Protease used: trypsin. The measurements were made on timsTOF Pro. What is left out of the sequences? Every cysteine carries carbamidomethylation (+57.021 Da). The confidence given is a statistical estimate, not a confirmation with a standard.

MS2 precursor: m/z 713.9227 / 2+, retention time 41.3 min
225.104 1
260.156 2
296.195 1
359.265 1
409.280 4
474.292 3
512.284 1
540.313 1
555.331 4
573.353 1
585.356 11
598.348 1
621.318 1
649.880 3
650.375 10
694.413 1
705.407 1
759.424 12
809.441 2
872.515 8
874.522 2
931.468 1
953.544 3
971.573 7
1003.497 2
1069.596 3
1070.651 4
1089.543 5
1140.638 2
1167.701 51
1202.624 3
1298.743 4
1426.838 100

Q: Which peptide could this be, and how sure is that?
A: KMPVVLGEVDVLK
Confidence: 99%

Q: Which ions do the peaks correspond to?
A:
- 359.265: y3
- 474.292: y4
- 573.353: y5
- 759.424: y7
- 872.515: y8
- 971.573: y9
- 1070.651: y10
- 1167.701: y11
- 1298.743: y12
- 649.880: y12²⁺
- 555.331: b5
- 953.544: b9
- 705.407: precursor-NH3²⁺
- 1426.838: precursor
- 296.195: int(PVV)
- 409.280: int(PVVL)

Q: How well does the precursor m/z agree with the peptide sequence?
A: Taking 713.9205 as the calculated m/z, the error equals +3.0 ppm.

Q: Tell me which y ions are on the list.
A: y3, y4, y5, y7, y8, y9, y10, y11 and y12.

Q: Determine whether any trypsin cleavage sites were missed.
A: It contains 1, located after K1.

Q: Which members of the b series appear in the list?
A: b5 and b9.